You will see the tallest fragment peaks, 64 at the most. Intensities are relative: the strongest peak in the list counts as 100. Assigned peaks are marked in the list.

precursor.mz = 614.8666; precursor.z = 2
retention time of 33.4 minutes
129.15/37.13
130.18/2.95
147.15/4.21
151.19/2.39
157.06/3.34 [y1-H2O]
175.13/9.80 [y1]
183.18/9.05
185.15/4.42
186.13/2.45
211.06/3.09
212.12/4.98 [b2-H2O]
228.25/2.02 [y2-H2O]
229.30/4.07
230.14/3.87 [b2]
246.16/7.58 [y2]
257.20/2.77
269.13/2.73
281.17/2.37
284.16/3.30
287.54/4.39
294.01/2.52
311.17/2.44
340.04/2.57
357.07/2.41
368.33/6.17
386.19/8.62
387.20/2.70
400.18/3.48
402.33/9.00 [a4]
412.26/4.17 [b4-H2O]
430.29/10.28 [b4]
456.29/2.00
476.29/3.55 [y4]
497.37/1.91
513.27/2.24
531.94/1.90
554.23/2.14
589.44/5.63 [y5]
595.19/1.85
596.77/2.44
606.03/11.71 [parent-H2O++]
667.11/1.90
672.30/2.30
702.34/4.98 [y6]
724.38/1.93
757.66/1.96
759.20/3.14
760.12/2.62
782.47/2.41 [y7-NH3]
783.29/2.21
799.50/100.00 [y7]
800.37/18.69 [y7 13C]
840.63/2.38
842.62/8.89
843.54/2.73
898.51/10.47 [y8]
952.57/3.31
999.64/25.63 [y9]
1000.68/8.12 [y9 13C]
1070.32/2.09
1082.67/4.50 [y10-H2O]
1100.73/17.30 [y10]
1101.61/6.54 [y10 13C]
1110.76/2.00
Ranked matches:
1) KTTVPLITEAR (99%)
Elemental formula: C54H97N15O17 | Explained intensity: 62% | Cleavages seen: 9 of 10 | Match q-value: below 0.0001 | Protein's organism: Mycolicibacterium smegmatis

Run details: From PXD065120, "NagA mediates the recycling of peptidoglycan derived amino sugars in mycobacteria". Sample species: Mycolicibacterium smegmatis. Experimental condition: material: whole cells; medium: Middlebrook 7H9; time: mid-exponential phase (OD600 0.8); genotype: wild type. Enzyme: trypsin. Acquired on Orbitrap Fusion. Fragment masses are of low resolution, good to about 0.5 m/z.